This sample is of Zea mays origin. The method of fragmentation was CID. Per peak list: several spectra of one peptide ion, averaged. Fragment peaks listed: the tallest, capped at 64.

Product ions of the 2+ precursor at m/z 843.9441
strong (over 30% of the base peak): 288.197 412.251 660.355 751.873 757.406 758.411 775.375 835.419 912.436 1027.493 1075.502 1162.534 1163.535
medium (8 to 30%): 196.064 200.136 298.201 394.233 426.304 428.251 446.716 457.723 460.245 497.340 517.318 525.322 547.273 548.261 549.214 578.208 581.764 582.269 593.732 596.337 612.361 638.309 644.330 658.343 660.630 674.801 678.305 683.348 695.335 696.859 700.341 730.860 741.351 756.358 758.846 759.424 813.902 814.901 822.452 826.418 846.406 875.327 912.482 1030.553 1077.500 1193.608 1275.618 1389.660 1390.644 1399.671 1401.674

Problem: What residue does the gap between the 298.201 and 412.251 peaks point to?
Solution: The match is asparagine (N): gap 114.050, residue mass 114.043.

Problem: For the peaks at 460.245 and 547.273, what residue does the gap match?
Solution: The separation is 87.028, consistent with serine (S) at residue mass 87.032.

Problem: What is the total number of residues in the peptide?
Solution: It contains 15 residues.

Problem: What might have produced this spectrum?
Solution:
1) AILNLSYHDLSGDLR, probability 99%

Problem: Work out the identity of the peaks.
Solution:
288.197: y2+
298.201: b3+
394.233: b4-H2O+
412.251: b4+
460.245: y4+
497.340: a5+
525.322: b5+
547.273: y5+
581.764: y10++
612.361: b6+
638.309: y11++
660.355: y6+
695.335: y12++
700.341: b13++
751.873: y13++
757.406: b7-H2O+
758.411: b7-NH3+
759.424: b7-NH3+ M+1
775.375: y7+
835.419: prec-NH3++
912.436: y8+
912.482: b8+
1027.493: b9+
1075.502: y9+
1162.534: y10+
1163.535: y10+ M+1
1275.618: y11+
1389.660: y12+
1390.644: y12+ M+1
1399.671: b13+

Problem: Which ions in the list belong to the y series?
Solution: y2, y4, y5, y6, y7, y8, y9, y10, y11, y12 and y13.

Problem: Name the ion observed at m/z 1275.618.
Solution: m/z 1275.618: y11+, the last 11 residues (LSYHDLSGDLR), charge 1+.

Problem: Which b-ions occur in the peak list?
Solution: b3, b4, b5, b6, b8, b9 and b13.